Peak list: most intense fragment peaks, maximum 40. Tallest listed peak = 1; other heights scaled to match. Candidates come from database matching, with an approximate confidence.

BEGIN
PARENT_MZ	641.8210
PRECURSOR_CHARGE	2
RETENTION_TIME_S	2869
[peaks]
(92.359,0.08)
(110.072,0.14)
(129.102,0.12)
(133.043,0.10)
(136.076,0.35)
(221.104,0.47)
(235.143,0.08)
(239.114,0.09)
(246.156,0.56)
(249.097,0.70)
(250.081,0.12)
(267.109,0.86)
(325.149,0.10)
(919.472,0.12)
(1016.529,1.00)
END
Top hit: EHPGSTIVTDAR
ID confidence: 0.90
Lower-ranked matches: none in contention
Modified residues: none; Formula: C53H87N17O20; Monoisotopic mass: 1281.6313 Da; Matched intensity: 71%; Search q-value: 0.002; Taxon: Glycine max; Order taken from the database: E1-H2, G4-D10, A11-R12
Assigned peaks: 110.072 = H immonium; 239.114 = a2; 246.156 = y2; 249.097 = b2-H2O; 267.109 = b2; 919.472 = y9; 1016.529 = y10

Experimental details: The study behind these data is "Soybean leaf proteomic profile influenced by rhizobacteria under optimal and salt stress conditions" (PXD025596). Material from Glycine max was analysed. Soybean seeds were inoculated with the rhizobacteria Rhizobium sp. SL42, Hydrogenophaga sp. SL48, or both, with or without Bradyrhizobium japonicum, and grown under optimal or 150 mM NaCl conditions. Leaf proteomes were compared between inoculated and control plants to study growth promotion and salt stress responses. Experimental condition: material: leaf; setting: growth chamber, vermiculite; time: 28 days after planting. Digested with trypsin. Acquisition was done on Q Exactive HF.